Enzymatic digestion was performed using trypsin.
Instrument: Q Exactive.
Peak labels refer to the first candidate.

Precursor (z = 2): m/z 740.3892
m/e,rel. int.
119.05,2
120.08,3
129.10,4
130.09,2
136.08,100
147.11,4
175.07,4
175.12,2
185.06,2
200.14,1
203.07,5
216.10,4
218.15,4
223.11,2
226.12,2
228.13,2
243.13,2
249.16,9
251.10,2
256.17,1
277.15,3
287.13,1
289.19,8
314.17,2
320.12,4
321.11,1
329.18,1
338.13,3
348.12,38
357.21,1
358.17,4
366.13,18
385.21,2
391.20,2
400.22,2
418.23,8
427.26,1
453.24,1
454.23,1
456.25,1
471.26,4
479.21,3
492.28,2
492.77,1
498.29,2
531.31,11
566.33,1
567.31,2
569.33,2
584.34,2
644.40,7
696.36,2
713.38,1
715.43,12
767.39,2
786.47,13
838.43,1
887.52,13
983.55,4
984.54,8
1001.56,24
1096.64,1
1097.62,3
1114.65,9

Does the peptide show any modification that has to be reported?
No, there is none to report.

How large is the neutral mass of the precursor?
Multiplying (m/z − 1.00728) by 2 gives a neutral mass of 1478.764 Da.

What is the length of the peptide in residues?
It contains 14 residues.

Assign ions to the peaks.
y1 (147.11); y2 (218.15); y3 (289.19); y4 (418.23); y5 (531.31); y6 (644.40); y7 (715.43); y8 (786.47); y9 (887.52); y10 (1001.56); y11 (1114.65); b2 (203.07); b3 (366.13); b4 (479.21); y1-H2O (129.10); y1-NH3 (130.09); y2-H2O (200.14); y4-H2O (400.22); y10-H2O (983.55); y10-NH3 (984.54); y10-H2O²⁺ (492.28); y10-NH3²⁺ (492.77); y11-H2O (1096.64); y11-NH3 (1097.62); b2-H2O (185.06); b3-H2O (348.12); a2 (175.07); a3 (338.13); int. NT (216.10); int. SY-CO (223.11); int. LN (228.13); int. LE (243.13); int. YL-CO (249.16); int. SY (251.10); int. AAI (256.17); int. YL (277.15); int. NTA (287.13); int. LEA (314.17); int. LNT (329.18); int. TAAI (357.21); int. NTAA (358.17); int. LEAA (385.21); int. YLN (391.20); int. AILE (427.26); Y immonium (136.08)

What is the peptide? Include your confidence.
DSYLNTAAILEAAK (99%)

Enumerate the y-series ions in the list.
y1, y2, y3, y4, y5, y6, y7, y8, y9, y10 and y11.

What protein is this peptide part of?
Biotin carboxylase (mxan5595, Q1A7N2), residues 80 to 93; number of other genes with the same peptide: 1.

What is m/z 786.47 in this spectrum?
The peak at m/z 786.47 belongs to y8, i.e. the last 8 residues (AAILEAAK), charge 1+.

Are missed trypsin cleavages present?
Zero.